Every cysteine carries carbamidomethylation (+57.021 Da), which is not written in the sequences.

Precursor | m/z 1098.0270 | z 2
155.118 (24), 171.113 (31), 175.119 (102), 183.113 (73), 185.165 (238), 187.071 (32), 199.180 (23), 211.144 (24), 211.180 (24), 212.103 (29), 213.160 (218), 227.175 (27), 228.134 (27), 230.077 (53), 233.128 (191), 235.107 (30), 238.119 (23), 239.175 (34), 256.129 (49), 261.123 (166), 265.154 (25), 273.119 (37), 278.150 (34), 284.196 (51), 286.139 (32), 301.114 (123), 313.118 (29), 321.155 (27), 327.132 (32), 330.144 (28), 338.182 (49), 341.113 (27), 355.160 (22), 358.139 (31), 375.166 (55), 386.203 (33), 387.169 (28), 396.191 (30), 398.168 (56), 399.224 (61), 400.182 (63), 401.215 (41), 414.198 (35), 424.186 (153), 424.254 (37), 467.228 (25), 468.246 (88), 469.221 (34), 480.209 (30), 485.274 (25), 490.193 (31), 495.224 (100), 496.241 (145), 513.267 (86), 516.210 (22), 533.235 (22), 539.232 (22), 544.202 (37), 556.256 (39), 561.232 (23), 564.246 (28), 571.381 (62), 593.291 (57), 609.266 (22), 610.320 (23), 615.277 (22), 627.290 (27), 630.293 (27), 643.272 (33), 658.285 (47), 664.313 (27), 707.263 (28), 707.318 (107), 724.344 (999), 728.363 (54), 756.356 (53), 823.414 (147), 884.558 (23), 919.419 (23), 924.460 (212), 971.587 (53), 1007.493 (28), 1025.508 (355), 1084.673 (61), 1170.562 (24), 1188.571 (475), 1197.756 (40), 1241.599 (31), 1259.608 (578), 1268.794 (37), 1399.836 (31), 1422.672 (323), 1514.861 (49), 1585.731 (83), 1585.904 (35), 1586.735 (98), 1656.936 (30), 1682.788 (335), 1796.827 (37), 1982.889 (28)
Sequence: IVADNPYYAYTTVPASMYR [99%]
Modifications: none
Calculated mass: 2194.0405 Da
Error: -0.5 ppm
Cleavages seen: 17 of 18
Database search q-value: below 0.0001
Protein match: Exported protein (VSAL_I0356, B6EL36)
Location: 227-245
Observed mass: 2194.039 Da
Residues the ladder does not order: I1-V2
Explained peaks:
ion	m/z
internal-VA	171.11
y(1)+	175.12
a(2)+	185.17
internal-AD	187.07
internal-NP	212.10
b(2)+	213.16
internal-DN	230.08
internal-PY-CO	233.13
internal-YA	235.11
internal-PAS-H2O	238.12
internal-PAS	256.13
internal-PY	261.12
b(3)+	284.20
internal-VAD	286.14
internal-ADN	301.11
y(2)-NH3+	321.16
internal-YY	327.13
y(2)+	338.18
internal-NPY	375.17
internal-PASM	387.17
internal-YYA	398.17
b(4)+	399.22
internal-VADN	400.18
internal-PYY	424.19
y(3)+	469.22
a(5)+	485.27
internal-DNPY	490.19
internal-PYYA	495.22
b(5)-NH3+	496.24
b(5)+	513.27
y(4)-NH3+	539.23
y(4)+	556.26
internal-YYAY	561.23
b(6)-NH3+	593.29
b(6)+	610.32
y(5)+	627.29
internal-PYYAY	658.29
y(6)-NH3+	707.32
y(6)+	724.34
b(7)-NH3+	756.36
y(7)+	823.41
b(8)-NH3+	919.42
y(8)+	924.46
y(9)+	1025.51
y(10)+	1188.57
y(11)-H2O+	1241.60
y(11)+	1259.61
y(12)+	1422.67
y(13)+	1585.73
y(13)+ iso1	1586.74
y(14)+	1682.79
y(15)+	1796.83
y(17)+	1982.89

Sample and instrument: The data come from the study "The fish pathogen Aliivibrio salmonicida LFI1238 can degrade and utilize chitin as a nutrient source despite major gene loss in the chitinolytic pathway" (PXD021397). The material is from Aliivibrio salmonicida LFI1238. The sample: strain: LFI1238; medium: minimal medium with 1% beta-chitin as sole carbon source; time: mid-exponential phase. The proteins were cleaved with trypsin. Run on Q Exactive, fragmented with HCD.